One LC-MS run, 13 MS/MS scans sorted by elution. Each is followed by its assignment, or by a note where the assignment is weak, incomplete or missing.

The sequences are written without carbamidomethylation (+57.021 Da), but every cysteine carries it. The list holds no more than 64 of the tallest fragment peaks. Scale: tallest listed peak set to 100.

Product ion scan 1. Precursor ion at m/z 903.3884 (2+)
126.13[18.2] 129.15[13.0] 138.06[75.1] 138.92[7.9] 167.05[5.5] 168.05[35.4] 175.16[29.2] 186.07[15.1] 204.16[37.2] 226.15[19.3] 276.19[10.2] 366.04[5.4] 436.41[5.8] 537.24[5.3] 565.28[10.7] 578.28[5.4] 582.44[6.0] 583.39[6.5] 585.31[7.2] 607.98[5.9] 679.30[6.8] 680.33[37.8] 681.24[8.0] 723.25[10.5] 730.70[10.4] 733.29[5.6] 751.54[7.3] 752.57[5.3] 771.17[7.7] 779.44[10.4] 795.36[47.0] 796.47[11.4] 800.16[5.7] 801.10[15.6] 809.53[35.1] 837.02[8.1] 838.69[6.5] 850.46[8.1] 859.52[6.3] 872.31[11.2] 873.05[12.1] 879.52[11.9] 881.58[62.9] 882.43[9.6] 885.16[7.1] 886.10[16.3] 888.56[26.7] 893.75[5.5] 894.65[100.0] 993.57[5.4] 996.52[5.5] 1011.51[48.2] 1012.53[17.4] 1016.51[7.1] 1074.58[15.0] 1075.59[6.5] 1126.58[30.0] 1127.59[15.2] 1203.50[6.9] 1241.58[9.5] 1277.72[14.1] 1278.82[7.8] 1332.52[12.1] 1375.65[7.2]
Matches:
- STPKEDDSSASTSQSTR plus a sodium ion in place of a proton (+21.982 Da), site not determined (90%)
Protein match: Eukaryotic translation initiation factor 4B (EIF4B, P23588) | Position in protein: 340-356 | Species: Homo sapiens
Identified fragments:
y1 175.16
y2 276.19
y5 578.28
y6 679.30
y10 1011.51
y11 1126.58
y12 1241.58
y15^2+ 809.53
b5 565.28
b6 680.33
b7 795.36
b8 882.43
y10-H2O 993.57
y13-NH3 1375.65
a5 537.24
precursor-H2O^2+ 894.65
b6 isotope 681.24
b7 isotope 796.47
y10 isotope 1012.53
y11 isotope 1127.59

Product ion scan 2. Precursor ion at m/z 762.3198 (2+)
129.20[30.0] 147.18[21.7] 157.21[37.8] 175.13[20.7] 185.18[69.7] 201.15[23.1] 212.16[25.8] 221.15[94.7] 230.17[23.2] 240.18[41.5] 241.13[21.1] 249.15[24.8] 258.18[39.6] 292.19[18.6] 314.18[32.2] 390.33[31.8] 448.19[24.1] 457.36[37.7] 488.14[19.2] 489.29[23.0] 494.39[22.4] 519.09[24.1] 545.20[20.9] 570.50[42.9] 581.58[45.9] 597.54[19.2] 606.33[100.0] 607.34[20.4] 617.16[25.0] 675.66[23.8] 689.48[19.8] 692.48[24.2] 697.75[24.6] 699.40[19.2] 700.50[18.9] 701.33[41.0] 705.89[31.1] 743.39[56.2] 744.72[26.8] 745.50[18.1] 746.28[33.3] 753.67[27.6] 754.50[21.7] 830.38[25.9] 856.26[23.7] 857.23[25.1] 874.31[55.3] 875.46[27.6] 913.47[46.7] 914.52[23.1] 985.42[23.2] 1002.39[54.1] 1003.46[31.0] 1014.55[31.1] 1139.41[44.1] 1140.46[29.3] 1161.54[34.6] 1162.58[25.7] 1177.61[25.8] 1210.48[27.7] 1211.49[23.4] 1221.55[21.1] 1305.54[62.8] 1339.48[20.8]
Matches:
- LAEAHQQECCQK + a sodium ion in place of a proton (+21.982 Da) (site open) (90%)
Protein match: Sorting nexin-5 (SNX5, Q9Y5X3) | Position in protein: 338-349 | Species: Homo sapiens
Identified fragments:
y1 147.18
y5 746.28
y6 874.31
y7 1002.39
y8 1139.41
y8^2+ 570.50
y9 1210.48
y10 1339.48
y11^2+ 705.89
b2 185.18
b3 314.18
b9^2+ 545.20
b11^2+ 689.48
y2-NH3 258.18
y7-NH3 985.42
a2 157.21
y6 isotope 875.46
y7 isotope 1003.46
y8 isotope 1140.46
y9 isotope 1211.49

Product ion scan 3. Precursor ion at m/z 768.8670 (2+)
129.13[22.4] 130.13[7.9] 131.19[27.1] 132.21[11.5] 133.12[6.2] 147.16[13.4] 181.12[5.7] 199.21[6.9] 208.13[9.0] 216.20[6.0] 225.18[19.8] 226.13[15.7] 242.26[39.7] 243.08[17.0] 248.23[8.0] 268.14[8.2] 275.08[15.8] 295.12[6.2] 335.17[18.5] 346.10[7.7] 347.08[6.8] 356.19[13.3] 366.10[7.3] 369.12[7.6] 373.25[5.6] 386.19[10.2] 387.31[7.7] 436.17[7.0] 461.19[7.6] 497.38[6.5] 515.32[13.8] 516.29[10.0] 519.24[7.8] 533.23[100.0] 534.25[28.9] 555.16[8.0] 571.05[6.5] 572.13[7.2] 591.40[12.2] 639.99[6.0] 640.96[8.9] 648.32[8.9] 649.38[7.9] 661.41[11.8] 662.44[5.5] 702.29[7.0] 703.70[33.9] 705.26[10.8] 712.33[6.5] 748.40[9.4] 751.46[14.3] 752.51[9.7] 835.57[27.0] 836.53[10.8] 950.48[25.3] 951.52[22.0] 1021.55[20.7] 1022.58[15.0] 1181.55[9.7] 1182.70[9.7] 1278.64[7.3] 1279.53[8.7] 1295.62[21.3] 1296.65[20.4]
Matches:
- IQNCADSSKPTSTK (99%)
Mass error: -3.6 ppm | Intensity explained: 57% | Bonds covered: 13 of 13 | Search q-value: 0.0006 | Protein match: Sterile alpha motif domain-containing protein 9 (SAMD9, Q5K651) | Position in protein: 718-731 | Species: Homo sapiens | Specificity: one end was not made by the enzyme
Identified fragments:
y1 147.16
y2 248.23
y3 335.17
y4 436.17
y5 533.23
y6 661.41
y7 748.40
y8 835.57
y9 950.48
y10 1021.55
y11 1181.55
y11^2+ 591.40
y12 1295.62
y12^2+ 648.32
y13^2+ 712.33
b2 242.26
b3 356.19
b6 702.29
y1-H2O 129.13
y5-H2O 515.32
y12-NH3 1278.64
b2-NH3 225.18
y5 isotope 534.25
y6 isotope 662.44
y8 isotope 836.53
y10 isotope 1022.58
y12 isotope 1296.65

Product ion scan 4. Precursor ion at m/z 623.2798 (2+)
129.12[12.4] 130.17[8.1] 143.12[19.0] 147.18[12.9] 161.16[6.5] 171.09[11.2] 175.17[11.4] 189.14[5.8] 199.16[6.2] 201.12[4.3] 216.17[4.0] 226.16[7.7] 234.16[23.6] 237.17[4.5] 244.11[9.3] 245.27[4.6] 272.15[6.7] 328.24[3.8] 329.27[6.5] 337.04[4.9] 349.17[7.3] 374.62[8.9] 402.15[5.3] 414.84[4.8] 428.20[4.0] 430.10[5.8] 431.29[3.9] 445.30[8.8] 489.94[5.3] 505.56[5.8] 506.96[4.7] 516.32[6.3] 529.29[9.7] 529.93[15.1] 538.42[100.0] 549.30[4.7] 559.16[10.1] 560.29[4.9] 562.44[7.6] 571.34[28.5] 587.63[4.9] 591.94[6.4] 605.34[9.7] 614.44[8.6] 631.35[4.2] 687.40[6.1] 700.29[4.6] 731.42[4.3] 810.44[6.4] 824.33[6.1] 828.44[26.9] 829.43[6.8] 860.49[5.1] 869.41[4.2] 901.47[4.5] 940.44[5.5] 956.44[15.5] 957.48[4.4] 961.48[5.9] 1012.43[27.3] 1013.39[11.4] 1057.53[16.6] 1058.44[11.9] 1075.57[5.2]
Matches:
- STTGAPSTTADSK with a sodium ion in place of a proton (+21.982 Da); the site is not settled (90%)
Protein match: E3 ubiquitin-protein ligase HECTD1 (HECTD1, Q9ULT8) | Position in protein: 259-271 | Species: Homo sapiens
Identified fragments:
y1 147.18
y2 234.16
y7 731.42
y8 828.44
y8^2+ 414.84
y10 956.44
y11 1057.53
y11^2+ 529.29
b2 189.14
b11 1012.43
y1-H2O 129.12
y2-H2O 216.17
y8-H2O 810.44
b2-H2O 171.09
b3-H2O 272.15
b4-H2O 329.27
a2 161.16
precursor-H2O^2+ 614.44
y8 isotope 829.43
y10 isotope 957.48
b11 isotope 1013.39
y11 isotope 1058.44

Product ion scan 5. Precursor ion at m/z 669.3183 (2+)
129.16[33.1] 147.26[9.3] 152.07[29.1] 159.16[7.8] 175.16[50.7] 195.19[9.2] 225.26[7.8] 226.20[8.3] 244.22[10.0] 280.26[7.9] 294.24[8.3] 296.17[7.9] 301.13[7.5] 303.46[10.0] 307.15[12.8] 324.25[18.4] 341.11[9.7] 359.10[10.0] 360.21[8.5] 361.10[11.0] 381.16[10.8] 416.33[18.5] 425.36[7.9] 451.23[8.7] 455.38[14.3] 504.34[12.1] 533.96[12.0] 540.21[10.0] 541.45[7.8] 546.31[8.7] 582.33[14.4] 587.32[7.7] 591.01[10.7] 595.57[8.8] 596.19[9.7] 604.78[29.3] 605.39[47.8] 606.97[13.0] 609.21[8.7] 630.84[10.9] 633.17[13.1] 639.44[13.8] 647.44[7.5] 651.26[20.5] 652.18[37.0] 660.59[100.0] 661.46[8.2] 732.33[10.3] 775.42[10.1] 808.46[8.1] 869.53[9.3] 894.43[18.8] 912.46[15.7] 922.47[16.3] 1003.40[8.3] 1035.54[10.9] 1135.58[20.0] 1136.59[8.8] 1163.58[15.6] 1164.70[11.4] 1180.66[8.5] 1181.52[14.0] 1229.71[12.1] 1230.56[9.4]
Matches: unidentified

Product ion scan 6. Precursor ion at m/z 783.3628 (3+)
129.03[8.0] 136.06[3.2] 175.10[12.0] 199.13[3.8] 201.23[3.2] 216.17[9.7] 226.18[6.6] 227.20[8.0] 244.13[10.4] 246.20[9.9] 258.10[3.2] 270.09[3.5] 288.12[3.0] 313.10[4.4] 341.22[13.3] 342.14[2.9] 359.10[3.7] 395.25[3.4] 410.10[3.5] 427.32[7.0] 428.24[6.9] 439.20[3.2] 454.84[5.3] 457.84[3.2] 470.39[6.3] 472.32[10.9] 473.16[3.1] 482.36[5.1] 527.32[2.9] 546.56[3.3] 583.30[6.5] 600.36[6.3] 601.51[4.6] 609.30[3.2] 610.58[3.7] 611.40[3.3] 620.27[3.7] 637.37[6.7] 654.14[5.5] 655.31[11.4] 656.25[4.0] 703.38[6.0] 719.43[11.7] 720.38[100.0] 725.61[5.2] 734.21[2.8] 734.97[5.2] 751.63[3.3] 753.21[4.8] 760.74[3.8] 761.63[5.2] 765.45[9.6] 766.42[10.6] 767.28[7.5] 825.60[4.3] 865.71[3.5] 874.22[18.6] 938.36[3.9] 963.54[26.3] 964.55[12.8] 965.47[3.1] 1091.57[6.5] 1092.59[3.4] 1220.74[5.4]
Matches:
- NEDNGAPEN(+0.98)SVEKPHEKPEAR (80%)
- NEDNGAPENSVEKPHEKPEAR isolated at M+1 (10%)
- something unlisted (10%)
Protein match: La-related protein 4 (LARP4, Q71RC2) | Position in protein: 651-671 | Species: Homo sapiens
Identified fragments, taking the likeliest candidate:
y1 175.10
y2 246.20
y4 472.32
y5 600.36
y8 963.54
y8^2+ 482.36
y9 1091.57
y10 1220.74
y13^2+ 761.63
b2 244.13
b3 359.10
b2-H2O 226.18
b3-H2O 341.22
a2 216.17
y8 isotope 964.55
y9 isotope 1092.59

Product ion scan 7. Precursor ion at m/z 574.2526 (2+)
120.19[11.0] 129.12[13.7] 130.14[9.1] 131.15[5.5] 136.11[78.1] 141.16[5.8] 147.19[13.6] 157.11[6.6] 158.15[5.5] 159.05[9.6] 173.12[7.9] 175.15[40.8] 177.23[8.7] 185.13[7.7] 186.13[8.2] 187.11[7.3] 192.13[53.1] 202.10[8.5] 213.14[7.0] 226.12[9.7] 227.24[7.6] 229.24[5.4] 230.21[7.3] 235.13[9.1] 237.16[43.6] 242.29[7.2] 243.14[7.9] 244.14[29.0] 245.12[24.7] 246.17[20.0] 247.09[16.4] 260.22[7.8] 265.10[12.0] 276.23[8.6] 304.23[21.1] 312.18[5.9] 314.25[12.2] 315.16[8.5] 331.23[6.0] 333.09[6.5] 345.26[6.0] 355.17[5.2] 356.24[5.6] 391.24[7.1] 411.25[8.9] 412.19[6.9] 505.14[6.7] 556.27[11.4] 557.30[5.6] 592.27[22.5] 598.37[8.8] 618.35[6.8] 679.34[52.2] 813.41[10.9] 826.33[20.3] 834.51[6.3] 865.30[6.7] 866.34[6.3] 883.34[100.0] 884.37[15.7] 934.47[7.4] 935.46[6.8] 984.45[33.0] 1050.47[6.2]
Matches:
- YTGFSSNSER (99%)
Mass error: -3.1 ppm | Intensity explained: 43% | Bonds covered: 7 of 9 | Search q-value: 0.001 | Protein match: Protein phosphatase 1G (PPM1G, O15355) | Position in protein: 211-220 | Species: Homo sapiens | Specificity: one end was not made by the enzyme
Identified fragments:
y1 175.15
y3 391.24
y4 505.14
y5 592.27
y6 679.34
y8 883.34
y9 984.45
b2 265.10
b5 556.27
y1-H2O 157.11
y8-H2O 865.30
a2 237.16
y2 or b3-H2O 304.23
y7 or b8-H2O 826.33
imm(F) 120.19
b5 isotope 557.30
y8 isotope 884.37

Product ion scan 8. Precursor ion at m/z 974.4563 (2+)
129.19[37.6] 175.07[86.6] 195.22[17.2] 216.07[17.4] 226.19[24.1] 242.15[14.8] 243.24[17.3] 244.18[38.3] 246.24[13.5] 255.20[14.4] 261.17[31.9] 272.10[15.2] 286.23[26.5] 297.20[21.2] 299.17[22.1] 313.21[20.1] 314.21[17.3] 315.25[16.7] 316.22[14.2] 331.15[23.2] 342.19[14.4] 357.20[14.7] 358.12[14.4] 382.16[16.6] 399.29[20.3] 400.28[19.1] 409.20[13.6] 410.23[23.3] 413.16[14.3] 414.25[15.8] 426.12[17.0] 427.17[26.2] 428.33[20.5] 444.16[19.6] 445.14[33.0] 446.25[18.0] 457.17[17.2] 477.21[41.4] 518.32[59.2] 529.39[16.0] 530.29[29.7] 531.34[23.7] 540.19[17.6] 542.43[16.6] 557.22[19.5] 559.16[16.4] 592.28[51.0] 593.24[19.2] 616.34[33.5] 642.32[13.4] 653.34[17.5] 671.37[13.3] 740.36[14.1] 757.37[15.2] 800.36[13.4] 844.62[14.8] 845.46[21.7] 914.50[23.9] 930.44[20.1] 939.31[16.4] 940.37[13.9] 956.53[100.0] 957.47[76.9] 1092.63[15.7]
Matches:
- SKDPNSQVGACIVN(+0.98)SENK (99%)
Mass error: -1.2 ppm | Intensity explained: 28% | Bonds covered: 8 of 17 | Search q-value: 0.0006 | Protein match: Deoxycytidylate deaminase (DCTD, P32321) | Position in protein: 30-47 | Species: Homo sapiens
Identified fragments:
y2 261.17
y4 477.21
y5 592.28
y9^2+ 518.32
y10 1092.63
b2 216.07
b3 331.15
b7 757.37
y1-H2O 129.19
y2-H2O 243.24
y2-NH3 244.18
b3-H2O 313.21
b4-H2O 410.23
b7-NH3 740.36
y5 isotope 593.24

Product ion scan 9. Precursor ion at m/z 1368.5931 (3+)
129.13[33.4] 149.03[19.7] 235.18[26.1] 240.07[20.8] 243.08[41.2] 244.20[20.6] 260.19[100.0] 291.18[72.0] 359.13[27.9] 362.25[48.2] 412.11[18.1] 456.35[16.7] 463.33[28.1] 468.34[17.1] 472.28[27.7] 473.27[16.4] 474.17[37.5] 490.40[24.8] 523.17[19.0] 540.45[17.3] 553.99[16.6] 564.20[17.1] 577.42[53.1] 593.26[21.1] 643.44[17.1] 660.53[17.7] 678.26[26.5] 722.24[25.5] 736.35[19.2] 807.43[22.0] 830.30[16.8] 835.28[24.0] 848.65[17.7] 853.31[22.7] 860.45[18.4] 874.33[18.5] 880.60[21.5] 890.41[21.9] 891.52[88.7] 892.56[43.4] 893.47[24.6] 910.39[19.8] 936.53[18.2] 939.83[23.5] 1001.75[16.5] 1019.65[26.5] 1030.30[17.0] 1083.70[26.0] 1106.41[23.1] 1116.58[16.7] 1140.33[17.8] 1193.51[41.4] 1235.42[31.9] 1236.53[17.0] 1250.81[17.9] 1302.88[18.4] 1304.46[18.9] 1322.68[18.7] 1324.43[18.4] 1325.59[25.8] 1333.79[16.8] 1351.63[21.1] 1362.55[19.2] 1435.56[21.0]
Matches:
- MQVDQEEPHVEEQQQQTPAENKAESEEM(+15.99)ETSQAGSK isolated at M+1 (90%)
Intensity explained: 39% | Bonds covered: 14 of 35 | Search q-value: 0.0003 | Protein match: Heat shock 70 kDa protein 4 (HSPA4, P34932) | Position in protein: 522-557 | Species: Homo sapiens
Identified fragments:
y3 291.18
y4 362.25
y5 490.40
y6 577.42
y7 678.26
y8 807.43
y10 1083.70
b2 260.19
b3 359.13
b4 474.17
b7 860.45
b10 1193.51
b11 1322.68
b22^2+ 1302.88
y1-H2O 129.13
y5-H2O 472.28
b2-NH3 243.08
precursor-H2O^3+ 1362.55

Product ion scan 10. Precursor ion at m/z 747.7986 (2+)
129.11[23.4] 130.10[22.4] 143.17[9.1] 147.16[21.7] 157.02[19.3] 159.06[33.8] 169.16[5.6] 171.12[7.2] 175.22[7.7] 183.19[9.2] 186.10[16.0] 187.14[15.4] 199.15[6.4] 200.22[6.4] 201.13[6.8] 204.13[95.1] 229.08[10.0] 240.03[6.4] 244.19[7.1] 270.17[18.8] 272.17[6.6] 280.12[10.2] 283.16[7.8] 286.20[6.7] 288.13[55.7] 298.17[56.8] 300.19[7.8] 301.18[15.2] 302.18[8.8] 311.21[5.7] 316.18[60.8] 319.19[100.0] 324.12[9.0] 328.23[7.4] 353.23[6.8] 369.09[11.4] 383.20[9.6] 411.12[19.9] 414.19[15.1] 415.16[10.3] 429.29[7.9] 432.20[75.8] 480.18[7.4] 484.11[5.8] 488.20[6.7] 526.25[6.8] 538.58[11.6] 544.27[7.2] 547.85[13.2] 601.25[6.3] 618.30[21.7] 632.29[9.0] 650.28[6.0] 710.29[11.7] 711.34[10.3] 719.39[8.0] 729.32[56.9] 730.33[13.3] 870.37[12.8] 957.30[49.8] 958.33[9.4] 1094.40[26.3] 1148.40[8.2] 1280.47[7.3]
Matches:
- LTWHSCPEDEAQ with a sodium ion in place of a proton (+21.982 Da) (unlocalised) (90%)
Protein match: Chromobox protein homolog 3 (CBX3, Q13185) | Position in protein: 172-183 | Species: Homo sapiens
Identified fragments:
y1 147.16
y3 369.09
y4 484.11
y6 710.29
y7 870.37
y8 957.30
y9 1094.40
y9^2+ 547.85
y10 1280.47
y1-H2O 129.11
y2-NH3 201.13
b3-H2O 383.20
imm(W) 159.06
y8 isotope 958.33

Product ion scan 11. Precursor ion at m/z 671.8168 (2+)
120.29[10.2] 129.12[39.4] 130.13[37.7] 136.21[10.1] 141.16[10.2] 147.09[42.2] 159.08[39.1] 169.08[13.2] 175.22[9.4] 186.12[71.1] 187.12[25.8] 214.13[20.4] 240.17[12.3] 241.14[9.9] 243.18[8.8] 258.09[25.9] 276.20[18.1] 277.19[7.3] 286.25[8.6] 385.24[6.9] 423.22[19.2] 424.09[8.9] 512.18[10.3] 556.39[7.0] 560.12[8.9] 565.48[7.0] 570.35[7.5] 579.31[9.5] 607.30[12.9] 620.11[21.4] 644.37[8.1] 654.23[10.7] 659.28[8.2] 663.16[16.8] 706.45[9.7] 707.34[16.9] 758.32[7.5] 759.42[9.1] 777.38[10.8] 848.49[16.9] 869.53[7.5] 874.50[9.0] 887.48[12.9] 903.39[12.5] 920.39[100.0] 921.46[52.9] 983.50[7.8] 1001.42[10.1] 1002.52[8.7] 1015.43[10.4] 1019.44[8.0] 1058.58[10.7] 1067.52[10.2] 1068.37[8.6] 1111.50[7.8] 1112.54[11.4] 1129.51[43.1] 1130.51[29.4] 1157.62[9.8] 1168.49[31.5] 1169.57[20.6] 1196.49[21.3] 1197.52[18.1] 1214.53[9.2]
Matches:
- NVNQEVVDFEK and a sodium ion in place of a proton (+21.982 Da), position not fixed by the fragments (90%)
Protein match: Protein HTATIP2 (HTATIP2, Q9BUP3) | Position in protein: 64-74 | Species: Homo sapiens
Identified fragments:
y1 147.09
y2 276.20
y3 423.22
y4 560.12
y5 659.28
y6 758.32
y7 887.48
y8 1015.43
y9 1129.51
y9^2+ 565.48
b2 214.13
b8 920.39
b9 1067.52
b10 1196.49
y1-H2O 129.12
y7-H2O 869.53
y9-H2O 1111.50
y9-H2O^2+ 556.39
b8-NH3 903.39
a2 186.12
a10 1168.49
b8 isotope 921.46
b9 isotope 1068.37
y9 isotope 1130.51
b10 isotope 1197.52

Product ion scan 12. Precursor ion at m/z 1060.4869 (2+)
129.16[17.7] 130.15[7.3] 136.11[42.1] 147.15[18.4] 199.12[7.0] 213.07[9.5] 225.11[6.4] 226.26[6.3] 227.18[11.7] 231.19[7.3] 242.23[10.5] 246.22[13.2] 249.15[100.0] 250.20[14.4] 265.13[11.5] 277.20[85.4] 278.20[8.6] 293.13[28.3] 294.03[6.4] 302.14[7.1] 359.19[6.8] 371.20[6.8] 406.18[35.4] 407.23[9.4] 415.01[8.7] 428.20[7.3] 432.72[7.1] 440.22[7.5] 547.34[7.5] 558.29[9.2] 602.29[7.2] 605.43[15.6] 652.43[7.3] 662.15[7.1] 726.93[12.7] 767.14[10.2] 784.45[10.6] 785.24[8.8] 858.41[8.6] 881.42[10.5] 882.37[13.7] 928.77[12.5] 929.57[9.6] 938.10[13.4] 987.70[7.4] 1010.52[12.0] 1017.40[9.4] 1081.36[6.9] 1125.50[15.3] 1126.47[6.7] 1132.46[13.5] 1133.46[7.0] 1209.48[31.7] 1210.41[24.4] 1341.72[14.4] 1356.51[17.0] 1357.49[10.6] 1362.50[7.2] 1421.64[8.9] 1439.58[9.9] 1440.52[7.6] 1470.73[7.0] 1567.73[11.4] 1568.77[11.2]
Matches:
- IYEFPETDDEEENKLVK and a sodium ion in place of a proton (+21.982 Da), position not fixed by the fragments (90%)
Protein match: Septin-7 (SEPTIN7, Q16181) | Position in protein: 222-238 | Species: Homo sapiens
Identified fragments:
y1 147.15
y2 246.22
y3 359.19
y9 1125.50
y11 1341.72
y12 1470.73
y13 1567.73
y13^2+ 784.45
b2 277.20
b3 406.18
b9 1132.46
b14^2+ 881.42
b15^2+ 938.10
b16^2+ 987.70
y1-H2O 129.16
y12-H2O^2+ 726.93
a2 249.15
a11 1362.50
imm(Y) 136.11
b3 isotope 407.23
y9 isotope 1126.47
b9 isotope 1133.46
y13 isotope 1568.77

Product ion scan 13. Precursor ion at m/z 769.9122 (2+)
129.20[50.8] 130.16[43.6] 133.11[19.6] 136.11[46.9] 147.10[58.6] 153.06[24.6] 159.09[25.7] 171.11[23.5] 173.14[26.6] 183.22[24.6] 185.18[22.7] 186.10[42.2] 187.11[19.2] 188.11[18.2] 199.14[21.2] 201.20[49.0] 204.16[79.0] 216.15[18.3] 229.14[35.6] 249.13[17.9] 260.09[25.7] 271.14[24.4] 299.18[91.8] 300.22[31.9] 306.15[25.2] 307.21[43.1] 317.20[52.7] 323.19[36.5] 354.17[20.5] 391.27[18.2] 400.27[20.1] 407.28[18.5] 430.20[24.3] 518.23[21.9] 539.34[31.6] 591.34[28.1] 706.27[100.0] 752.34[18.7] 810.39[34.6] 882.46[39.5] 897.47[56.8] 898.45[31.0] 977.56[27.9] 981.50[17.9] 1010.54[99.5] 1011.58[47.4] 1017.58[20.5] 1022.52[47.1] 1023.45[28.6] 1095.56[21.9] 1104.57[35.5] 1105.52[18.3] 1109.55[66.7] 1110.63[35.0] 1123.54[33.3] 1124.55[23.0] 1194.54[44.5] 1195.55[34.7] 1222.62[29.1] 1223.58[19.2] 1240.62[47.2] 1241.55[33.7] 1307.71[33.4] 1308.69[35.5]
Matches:
- LGQMVLSGVDTVLGK plus a sodium ion in place of a proton (+21.982 Da), site not determined (90%)
Protein match: Perilipin-3 (PLIN3, O60664) | Position in protein: 181-195 | Species: Homo sapiens
Identified fragments:
y1 147.10
y2 204.16
y3 317.20
y8 810.39
y9 897.47
y10 1010.54
y11 1109.55
y12 1240.62
b2 171.11
b3 299.18
b4 430.20
b10 1022.52
b11 1123.54
b12 1222.62
y2-H2O 186.10
b2-H2O 153.06
a3 271.14
a11 1095.56
y9 isotope 898.45
y10 isotope 1011.58
b10 isotope 1023.45
y11 isotope 1110.63
b11 isotope 1124.55
y12 isotope 1241.55

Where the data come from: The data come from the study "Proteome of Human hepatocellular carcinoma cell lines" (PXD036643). The sample under study is from Homo sapiens. Proteomic profiling of nine commonly used hepatocellular carcinoma cell lines, with each cell line's digest fractionated by high-pH reversed-phase chromatography into six fractions and analysed by data-dependent LC-MS/MS. The aim is a proteome overview of the cell lines and a spectral library for DIA quantification. The runs here are the six fractions of one replicate of the HCCLM3 cell line. Cells lysed in T-PER with sonication, FASP trypsin digestion, high-pH reversed-phase tip fractionation into six fractions; nanoLC C18 80-min gradient on Orbitrap Fusion Lumos, DDA with HCD and ion-trap MS2. Sample details: run type: fraction series; strain: HCCLM3; material: cultured cells; health: hepatocellular carcinoma; medium: DMEM with 10% fetal bovine serum; extract: whole-cell lysate tryptic peptides, high-pH reversed-phase fractionated; fraction: 1. The peptides come from proteins digested with trypsin. The fragments were produced by HCD. Fragment tolerance: 0.5 m/z.